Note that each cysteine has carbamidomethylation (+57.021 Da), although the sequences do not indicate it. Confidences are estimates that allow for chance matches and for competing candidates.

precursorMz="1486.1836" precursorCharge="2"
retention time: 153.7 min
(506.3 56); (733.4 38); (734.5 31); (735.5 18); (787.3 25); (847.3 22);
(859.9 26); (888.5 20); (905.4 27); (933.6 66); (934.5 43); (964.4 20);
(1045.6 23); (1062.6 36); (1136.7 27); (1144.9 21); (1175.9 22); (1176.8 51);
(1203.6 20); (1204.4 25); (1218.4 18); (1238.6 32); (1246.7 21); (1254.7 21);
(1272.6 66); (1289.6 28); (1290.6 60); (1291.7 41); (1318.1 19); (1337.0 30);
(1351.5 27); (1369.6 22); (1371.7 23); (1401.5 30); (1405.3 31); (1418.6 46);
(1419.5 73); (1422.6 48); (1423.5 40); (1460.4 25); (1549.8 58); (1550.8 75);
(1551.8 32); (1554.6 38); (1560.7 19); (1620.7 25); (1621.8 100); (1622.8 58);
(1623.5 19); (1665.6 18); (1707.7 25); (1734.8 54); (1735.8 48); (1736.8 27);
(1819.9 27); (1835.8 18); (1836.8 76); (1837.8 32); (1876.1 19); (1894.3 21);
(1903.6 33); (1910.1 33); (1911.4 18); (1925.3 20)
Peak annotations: 506.3 = y4, 733.4 = y6, 933.6 = y8, 934.5 = y8 M+1, 1045.6 = y9-NH3, 1062.6 = y9, 1289.6 = y11, 1351.5 = b11, 1418.6 = y12, 1422.6 = b12, 1423.5 = b12 M+1, 1549.8 = y13, 1620.7 = y14, 1734.8 = y15, 1735.8 = y15 M+1, 1835.8 = y16
Best hit: VSELYDNEWTNAMENLESLNITEEK (probable)
PTMs: none
Chemical formula: C127H195N31O49S
Intensity explained: 29%
Organism: Magallana gigas
Measured neutral mass: 2970.353 Da

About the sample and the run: Biological source: Magallana gigas. Sample conditions: material: gill mitochondria; extract: phosphoprotein-enriched mitochondrial proteins. Cleaved with trypsin. The data were collected using CID fragmentation. MS2 resolution: low (0.5 m/z tolerance).